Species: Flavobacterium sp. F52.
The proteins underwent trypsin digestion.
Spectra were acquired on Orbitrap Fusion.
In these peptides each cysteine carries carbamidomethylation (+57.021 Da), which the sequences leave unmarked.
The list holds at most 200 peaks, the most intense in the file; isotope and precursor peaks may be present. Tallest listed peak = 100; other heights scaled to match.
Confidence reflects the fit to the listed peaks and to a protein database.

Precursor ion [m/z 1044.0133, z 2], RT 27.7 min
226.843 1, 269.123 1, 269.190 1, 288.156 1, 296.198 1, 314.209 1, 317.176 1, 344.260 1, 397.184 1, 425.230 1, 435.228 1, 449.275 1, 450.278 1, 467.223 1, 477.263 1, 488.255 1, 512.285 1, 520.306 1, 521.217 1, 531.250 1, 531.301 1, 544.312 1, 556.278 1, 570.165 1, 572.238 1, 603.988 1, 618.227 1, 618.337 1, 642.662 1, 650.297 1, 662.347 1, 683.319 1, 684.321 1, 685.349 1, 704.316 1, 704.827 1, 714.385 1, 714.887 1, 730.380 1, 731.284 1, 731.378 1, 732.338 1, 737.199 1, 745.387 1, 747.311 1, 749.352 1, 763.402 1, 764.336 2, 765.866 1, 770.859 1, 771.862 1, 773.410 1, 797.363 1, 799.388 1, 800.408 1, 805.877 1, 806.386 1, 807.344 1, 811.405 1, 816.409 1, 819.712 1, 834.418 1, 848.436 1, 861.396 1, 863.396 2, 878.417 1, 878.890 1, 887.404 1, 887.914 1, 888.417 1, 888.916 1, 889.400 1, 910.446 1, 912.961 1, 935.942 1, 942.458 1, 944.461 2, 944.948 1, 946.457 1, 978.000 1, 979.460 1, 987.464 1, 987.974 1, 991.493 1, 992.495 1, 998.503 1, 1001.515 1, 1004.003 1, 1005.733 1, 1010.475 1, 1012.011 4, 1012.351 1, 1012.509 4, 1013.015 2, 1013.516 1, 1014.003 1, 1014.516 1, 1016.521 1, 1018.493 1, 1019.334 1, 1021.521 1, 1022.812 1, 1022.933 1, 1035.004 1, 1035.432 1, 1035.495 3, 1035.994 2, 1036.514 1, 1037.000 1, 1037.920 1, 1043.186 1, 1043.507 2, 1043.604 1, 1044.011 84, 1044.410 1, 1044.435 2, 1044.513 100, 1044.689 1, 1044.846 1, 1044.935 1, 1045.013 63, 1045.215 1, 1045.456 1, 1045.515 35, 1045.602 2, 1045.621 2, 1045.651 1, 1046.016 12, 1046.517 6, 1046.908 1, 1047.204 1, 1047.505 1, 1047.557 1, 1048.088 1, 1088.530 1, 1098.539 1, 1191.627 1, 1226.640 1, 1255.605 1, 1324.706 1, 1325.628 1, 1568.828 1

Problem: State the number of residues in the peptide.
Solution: Its length is 18 residues.

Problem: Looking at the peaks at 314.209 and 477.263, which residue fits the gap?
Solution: The gap amounts to 163.054; the matching residue is tyrosine (Y) at residue mass 163.063.

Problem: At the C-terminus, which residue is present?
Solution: K (lysine).

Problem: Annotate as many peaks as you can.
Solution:
y5: 650.297
y6: 764.336
y7: 863.396
y8: 991.493
y14^2: 805.877
y15^2: 887.404
y17^2: 987.464
b3: 314.209
b4: 477.263
b6: 662.347
b7: 763.402
b8: 834.418
y6-NH3: 747.311
y9-H2O: 1088.530
y12-NH3^2: 704.827
y14-NH3^2: 797.363
y15-H2O^2: 878.417
y15-NH3^2: 878.890
b3-H2O: 296.198
b7-H2O: 745.387
b8-H2O: 816.409
a4: 449.275
parent-CH4SO^2: 1012.011
parent-H2O^2: 1035.004
parent-NH3^2: 1035.495
parent^2: 1044.011
y14^2 13C: 806.386
y8 13C: 992.495
parent-CH4SO^2 13C: 1012.509
parent-CH4SO^2 13C2: 1013.015
parent-CH4SO^2 13C3: 1013.516
parent-NH3^2 13C: 1035.994
parent^2 13C: 1044.513

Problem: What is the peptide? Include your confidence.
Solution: LSIYANTAFDKVNQNM[Oxidation]NK
Assignment confidence: almost certain

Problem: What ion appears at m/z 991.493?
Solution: m/z 991.493 is y8: the last 8 residues (KVNQNMNK), charge 1+.

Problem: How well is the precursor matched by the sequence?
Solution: Using the theoretical m/z of 1044.0149, one obtains an error of -1.6 ppm.

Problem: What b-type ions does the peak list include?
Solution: b3, b4, b6, b7 and b8.

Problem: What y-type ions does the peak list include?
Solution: y5, y6, y7, y8, y14, y15 and y17.